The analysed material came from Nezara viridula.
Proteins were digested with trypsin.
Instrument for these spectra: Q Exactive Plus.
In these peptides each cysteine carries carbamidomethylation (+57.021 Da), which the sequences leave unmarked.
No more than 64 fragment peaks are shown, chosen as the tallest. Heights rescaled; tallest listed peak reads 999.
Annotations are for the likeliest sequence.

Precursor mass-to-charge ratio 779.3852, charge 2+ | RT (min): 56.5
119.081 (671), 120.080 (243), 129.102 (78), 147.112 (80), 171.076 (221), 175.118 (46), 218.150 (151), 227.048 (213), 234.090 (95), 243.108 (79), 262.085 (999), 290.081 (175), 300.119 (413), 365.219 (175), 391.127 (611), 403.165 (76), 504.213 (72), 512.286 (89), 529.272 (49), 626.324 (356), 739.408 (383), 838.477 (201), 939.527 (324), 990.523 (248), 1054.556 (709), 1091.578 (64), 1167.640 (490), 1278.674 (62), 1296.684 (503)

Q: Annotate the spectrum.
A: 147.112 y1 | 218.150 y2 | 365.219 y3 | 512.286 y4 | 626.324 y5 | 739.408 y6 | 838.477 y7 | 939.527 y8 | 1054.556 y9 | 1167.640 y10 | 1296.684 y11 | 262.085 b2 | 391.127 b3 | 504.213 b4 | 129.102 y1-H2O | 1278.674 y11-H2O | 234.090 a2 | 290.081 internal CE | 403.165 internal CEL | 120.080 immonium F

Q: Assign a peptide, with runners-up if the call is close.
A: TCELDTVINFFAK, probability 0.99